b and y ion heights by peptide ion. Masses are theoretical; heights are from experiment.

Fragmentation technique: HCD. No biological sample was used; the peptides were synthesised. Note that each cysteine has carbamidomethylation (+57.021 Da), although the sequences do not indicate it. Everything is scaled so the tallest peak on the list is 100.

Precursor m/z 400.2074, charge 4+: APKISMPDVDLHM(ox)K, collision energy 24
[147.113,2] y1;
[169.097,2] b2;
[216.107,1] y3(2+);
[249.158,1] b5(2+);
[272.649,12] y4(2+);
[294.148,7] y2;
[297.192,1] b3;
[314.678,2] b6(2+);
[324.160,33] y8(3+);
[379.697,5] y6(2+);
[410.276,2] b4;
[431.207,7] y3;
[437.210,9] y7(2+);
[477.244,4] y12(3+);
[485.737,100] y8(2+);
[497.308,24] b5;
[509.595,10] y13(3+);
[544.291,6] y4;
[551.257,2] y9(2+);
[628.349,12] b6;
[651.315,3] y11(2+);
[659.318,10] y5;
[758.387,9] y6;
[873.413,10] y7;
[970.466,2] y8

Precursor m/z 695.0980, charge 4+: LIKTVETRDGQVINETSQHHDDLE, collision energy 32
[148.060,100] y1;
[227.175,35] b2;
[261.145,20] y2;
[355.270,6] b3;
[414.566,5] b11(3+);
[456.318,15] b4;
[541.231,11] y9(2+);
[621.346,72] b11(2+);
[628.257,25] y5;
[662.774,8] y11(2+);
[670.880,63] b12(2+);
[684.429,7] b6;
[698.654,8] y18(3+);
[719.316,6] y12(2+);
[727.422,21] b13(2+);
[765.316,28] y6;
[774.691,9] y20(3+);
[784.444,15] b14(2+);
[808.374,24] y21(3+);
[839.749,30] b22(3+);
[848.965,9] b15(2+);
[851.072,54] y22(3+);
[888.767,5] y23(3+);
[893.375,9] y7;
[980.407,28] y8;
[1081.454,21] y9;
[1111.999,7] y19(2+);
[1210.497,11] y10;
[1212.057,12] y21(2+);
[1324.540,25] y11;
[1437.624,7] y12

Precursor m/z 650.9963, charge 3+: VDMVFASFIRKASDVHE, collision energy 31
[148.060,9] y1;
[215.103,26] b2;
[285.119,24] y2;
[346.143,31] b3;
[384.188,17] y3;
[445.212,5] b4;
[527.786,1] y9(2+);
[586.247,3] y5;
[601.320,4] y10(2+);
[644.836,15] y11(2+);
[680.354,49] y12(2+);
[753.889,100] y13(2+);
[784.401,3] b14(2+);
[803.423,37] y14(2+);
[868.943,32] y15(2+);
[926.457,31] y16(2+)

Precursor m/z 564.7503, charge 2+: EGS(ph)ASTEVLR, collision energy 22
[175.119,34] y1;
[187.071,5] b2;
[288.203,55] y2;
[354.070,6] b3;
[387.271,41] y3;
[425.107,3] b4;
[500.229,2] y9(2+);
[516.314,24] y4;
[617.362,91] y5;
[704.394,100] y6;
[775.431,19] y7;
[841.298,2] b8;
[942.429,8] y8;
[999.451,3] y9

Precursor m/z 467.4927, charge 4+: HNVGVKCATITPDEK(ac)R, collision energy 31
[175.119,7] y1;
[252.109,14] b2;
[323.164,5] b9(3+);
[343.677,65] y5(2+);
[345.224,18] y2;
[351.178,7] b3;
[394.201,5] y6(2+);
[394.541,11] b11(3+);
[398.200,5] b7(2+);
[408.199,7] b4;
[433.719,7] b8(2+);
[474.267,25] y3;
[484.243,14] b9(2+);
[507.267,30] b5;
[540.785,7] b10(2+);
[589.294,37] y4;
[591.308,2] b11(2+);
[635.362,6] b6;
[686.347,100] y5;
[787.394,6] y6;
[967.478,2] b9

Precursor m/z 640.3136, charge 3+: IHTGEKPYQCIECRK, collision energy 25
[147.113,3] y1;
[251.150,62] b2;
[352.198,10] b3;
[538.262,3] b5;
[592.287,10] y4;
[627.292,7] y9(2+);
[691.339,7] y10(2+);
[784.371,21] y12(2+);
[834.895,100] y13(2+);
[865.402,3] y6;
[1253.577,7] y9

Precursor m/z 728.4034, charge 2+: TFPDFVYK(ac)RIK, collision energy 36
[147.113,7] y1;
[249.123,14] b2;
[260.197,2] y2;
[375.237,4] y5(2+);
[416.298,15] y3;
[424.771,5] y6(2+);
[498.305,24] y7(2+);
[555.819,13] y8(2+);
[586.404,23] y4;
[604.345,66] y9(2+);
[677.880,5] y10(2+);
[749.467,93] y5;
[848.535,48] y6;
[995.604,76] y7;
[1110.631,57] y8;
[1207.683,100] y9

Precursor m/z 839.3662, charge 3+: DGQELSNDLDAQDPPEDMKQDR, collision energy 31
[173.056,11] b2;
[175.119,13] y1;
[290.146,4] y2;
[301.114,22] b3;
[418.204,7] y3;
[430.157,21] b4;
[509.735,15] y8(2+);
[543.241,9] b5;
[546.299,4] y4;
[558.261,96] y9(2+);
[615.775,2] y10(2+);
[677.340,16] y5;
[715.322,6] y12(2+);
[744.316,2] b7;
[772.836,3] y13(2+);
[792.367,9] y6;
[829.378,5] y14(2+);
[859.343,7] b8;
[886.891,2] y15(2+);
[921.409,6] y7;
[943.913,3] y16(2+);
[972.427,5] b9;
[987.429,11] y17(2+);
[1018.462,19] y8;
[1043.971,6] y18(2+);
[1108.492,2] y19(2+);
[1115.515,100] y9;
[1230.542,8] y10;
[1358.600,3] y11;
[1429.638,2] y12;
[1544.665,3] y13

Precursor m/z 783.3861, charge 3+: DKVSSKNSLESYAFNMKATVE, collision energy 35
[148.060,100] y1;
[244.129,85] b2;
[247.129,41] y2;
[343.198,64] b3;
[348.177,3] y3;
[380.203,3] b7(2+);
[419.214,2] y4;
[423.719,6] b8(2+);
[430.230,19] b4;
[470.234,5] y8(2+);
[480.261,5] b9(2+);
[505.752,3] y9(2+);
[517.262,10] b5;
[544.783,8] b10(2+);
[547.309,36] y5;
[588.299,14] b11(2+);
[645.357,23] b6;
[669.830,9] b12(2+);
[678.349,19] y6;
[695.321,4] y12(2+);
[705.349,8] b13(2+);
[759.400,6] b7;
[778.883,6] b14(2+);
[792.392,36] y7;
[835.905,5] b15(2+);
[846.432,15] b8;
[901.425,5] b16(2+);
[939.460,18] y8;
[959.516,10] b9;
[965.472,3] b17(2+);
[1000.991,5] b18(2+);
[1010.498,16] y9;
[1051.515,6] b19(2+);
[1088.558,11] b10;
[1175.590,8] b11;
[1260.593,4] y11;
[1338.654,4] b12;
[1409.691,3] b13

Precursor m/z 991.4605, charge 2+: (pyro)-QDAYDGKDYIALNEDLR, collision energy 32
[175.119,18] y1;
[288.203,100] y2;
[298.103,5] b3;
[403.230,10] y3;
[461.167,11] b4;
[532.273,8] y4;
[576.194,6] b5;
[633.215,3] b6;
[646.315,25] y5;
[675.357,4] y11(2+);
[703.867,12] y12(2+);
[759.400,26] y6;
[830.437,72] y7;
[842.912,2] y14(2+);
[876.337,23] b8;
[878.431,3] y15(2+);
[943.521,30] y8;
[1039.400,7] b9;
[1106.584,30] y9;
[1152.484,3] b10;
[1221.611,43] y10;
[1336.606,1] b12;
[1349.706,4] y11;
[1406.727,10] y12;
[1521.754,7] y13;
[1694.718,2] b15